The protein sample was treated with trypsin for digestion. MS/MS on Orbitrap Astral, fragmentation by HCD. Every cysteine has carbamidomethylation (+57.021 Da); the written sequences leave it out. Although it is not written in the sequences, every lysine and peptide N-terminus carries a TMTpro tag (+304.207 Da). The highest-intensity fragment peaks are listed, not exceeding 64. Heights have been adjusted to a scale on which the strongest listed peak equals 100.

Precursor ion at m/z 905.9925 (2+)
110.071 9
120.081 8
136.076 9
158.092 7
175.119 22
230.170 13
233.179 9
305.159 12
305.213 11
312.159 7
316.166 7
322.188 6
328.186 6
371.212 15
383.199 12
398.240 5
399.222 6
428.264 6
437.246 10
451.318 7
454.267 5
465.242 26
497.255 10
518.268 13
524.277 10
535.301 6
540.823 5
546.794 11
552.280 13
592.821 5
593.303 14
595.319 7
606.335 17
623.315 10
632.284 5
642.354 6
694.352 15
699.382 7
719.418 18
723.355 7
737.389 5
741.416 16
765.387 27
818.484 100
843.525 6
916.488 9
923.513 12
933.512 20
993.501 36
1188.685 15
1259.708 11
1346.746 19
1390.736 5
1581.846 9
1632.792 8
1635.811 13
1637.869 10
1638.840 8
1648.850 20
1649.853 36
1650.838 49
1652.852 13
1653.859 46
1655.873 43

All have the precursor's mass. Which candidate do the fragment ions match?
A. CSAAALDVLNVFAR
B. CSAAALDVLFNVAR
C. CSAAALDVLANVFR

Final answer: C, CSAAALDVLANVFR. Looking at matched b and y ions, we get 14 for A, 14 for B and 17 for C.

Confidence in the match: almost certain, 99%
Peak assignments:
818.484  y7
993.501  b7
765.387  b5
465.242  b1
175.119  y1
933.512  y8
1346.746  y13
719.418  y6
606.335  y5
1188.685  y11
694.352  b4
552.280  b2
518.268  y4-NH3
305.159  y2-NH3
305.213  intact tag
1259.708  y12
437.246  a1
623.315  b3
524.277  a2
916.488  y8-NH3
120.081  imm F
158.092  y1-NH3
595.319  a3
328.186  LDV internal
399.222  ALDV internal
535.301  y4
322.188  y2
737.389  a5
398.240  VLAN internal
1390.736  b11